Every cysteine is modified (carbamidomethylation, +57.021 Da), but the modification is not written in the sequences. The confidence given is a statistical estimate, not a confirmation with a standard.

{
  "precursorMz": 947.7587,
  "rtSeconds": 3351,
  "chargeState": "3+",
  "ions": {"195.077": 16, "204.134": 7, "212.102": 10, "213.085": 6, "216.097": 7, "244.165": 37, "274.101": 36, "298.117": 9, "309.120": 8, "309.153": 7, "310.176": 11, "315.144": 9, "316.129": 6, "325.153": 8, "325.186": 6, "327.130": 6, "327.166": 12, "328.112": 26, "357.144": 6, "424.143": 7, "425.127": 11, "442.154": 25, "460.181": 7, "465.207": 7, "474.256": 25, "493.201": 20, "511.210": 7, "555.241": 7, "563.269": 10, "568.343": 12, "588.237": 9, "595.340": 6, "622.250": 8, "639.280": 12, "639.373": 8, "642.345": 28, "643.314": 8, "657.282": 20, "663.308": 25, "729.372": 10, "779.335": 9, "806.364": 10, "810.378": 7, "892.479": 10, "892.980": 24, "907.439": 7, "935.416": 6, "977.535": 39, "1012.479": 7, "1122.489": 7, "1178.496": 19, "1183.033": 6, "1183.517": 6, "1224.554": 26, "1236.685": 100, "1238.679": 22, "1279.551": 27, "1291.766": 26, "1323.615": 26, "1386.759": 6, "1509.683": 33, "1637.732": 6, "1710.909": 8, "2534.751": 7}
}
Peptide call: SGEWQETSGEIQWVSTEKTDGTEEK, probability 0.90
Chemical formula: C120H181N31O49
Bond coverage: 11 of 24
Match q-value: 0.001
Observed mass: 2840.254 Da
Order not shown by the fragments: S1-E3, E6-T7, S8-I11, S15-E17, T19-D20, G21-K25
Interpreted peaks: 274.101 -> b3 | 1509.683 -> y13 | 1323.615 -> y12 | 1224.554 -> y11 | 563.269 -> y5 | 779.335 -> y7 | 588.237 -> b5 | 460.181 -> b4 | 907.439 -> y8 | 810.378 -> y14-H2O²⁺ | 1012.479 -> y18²⁺ | 1183.033 -> y21-NH3²⁺ | 1637.732 -> y14

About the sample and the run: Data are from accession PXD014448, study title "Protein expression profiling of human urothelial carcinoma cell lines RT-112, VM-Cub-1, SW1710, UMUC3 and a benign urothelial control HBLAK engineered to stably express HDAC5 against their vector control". The sample was taken from Homo sapiens. Cells lysed in urea/thiourea/CHAPS buffer, proteins stacked in acrylamide gel, in-gel trypsin digestion; label-free LC-MS on Ultimate 3000 RSLC with 2 h gradient and Q Exactive Plus, data-dependent top10; MaxQuant LFQ. Experimental condition: strain: SW1710; material: cultured cells; genotype: HDAC5 overexpression (lentiviral); health: urothelial carcinoma; medium: DMEM GlutaMAX with 10% fetal calf serum. Protease for the digest: trypsin. Ion dissociation was performed by HCD.